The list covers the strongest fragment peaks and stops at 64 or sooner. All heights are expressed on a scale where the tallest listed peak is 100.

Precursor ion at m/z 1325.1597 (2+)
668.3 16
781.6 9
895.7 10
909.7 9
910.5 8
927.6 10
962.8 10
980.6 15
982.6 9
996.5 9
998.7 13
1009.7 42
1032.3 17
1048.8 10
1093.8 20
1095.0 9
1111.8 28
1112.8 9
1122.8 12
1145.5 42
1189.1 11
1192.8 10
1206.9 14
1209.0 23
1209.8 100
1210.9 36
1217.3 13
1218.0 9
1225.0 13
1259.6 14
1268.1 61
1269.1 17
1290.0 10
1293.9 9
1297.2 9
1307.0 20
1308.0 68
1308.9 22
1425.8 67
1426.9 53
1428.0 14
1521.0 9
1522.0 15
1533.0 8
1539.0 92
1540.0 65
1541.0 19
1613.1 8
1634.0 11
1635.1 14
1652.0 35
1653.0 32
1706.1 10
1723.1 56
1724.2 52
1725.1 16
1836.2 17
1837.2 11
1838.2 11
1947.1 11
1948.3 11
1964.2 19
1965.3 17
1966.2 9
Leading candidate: DTGSPEVQIAILTDSINNLNEHLR (secure)
PTMs: none
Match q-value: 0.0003
Protein: Small ribosomal subunit protein uS15 (rpsO, P21473)
Organism: Bacillus subtilis
Peptide ends: one end was not made by the enzyme
Fragment matches: 781.6 -> y(6); 895.7 -> y(7) +N; 1009.7 -> y(8) +N; 1122.8 -> y(9) +I; 1209.8 -> y(10) +S; 1425.8 -> y(12) +TD; 1539.0 -> y(13) +L; 1652.0 -> y(14) +I; 1723.1 -> y(15) +A; 1836.2 -> y(16) +I; 1964.2 -> y(17) +Q; 982.6 -> y(17)++; 1032.3 -> y(18)++ +V; 1145.5 -> y(20)++ +PE; 1217.3 -> y(22)++ +GS; 1268.1 -> y(23)++ +T; 927.6 -> b(9); 998.7 -> b(10) +A; 1111.8 -> b(11) +I; 1225.0 -> b(12) +L; 1192.8 -> y(10)-NH3; 1521.0 -> y(13)-H2O; 1634.0 -> y(14)-H2O; 1635.1 -> y(14)-NH3; 980.6 -> b(10)-H2O; 1093.8 -> b(11)-H2O; 1206.9 -> b(12)-H2O; 909.7 -> b(9)-H2O or y(16)-H2O++; 1095.0 -> b(11)-H2O iso1; 1112.8 -> b(11) iso1; 1210.9 -> y(10) iso1; 1426.9 -> y(12) iso1; 1540.0 -> y(13) iso1; 1653.0 -> y(14) iso1; 1724.2 -> y(15) iso1; 1837.2 -> y(16) iso1; 1965.3 -> y(17) iso1

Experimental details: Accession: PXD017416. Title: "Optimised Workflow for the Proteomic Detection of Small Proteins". Origin (species): Bacillus subtilis subsp. subtilis str. 168. Recorded for this sample: strain: 168 trp+; material: cells (intracellular proteins); extract: Arg-C digest; method: LTQ Orbitrap Elite, CID. The data were collected using CID fragmentation. Fragment tolerance: 0.5 m/z.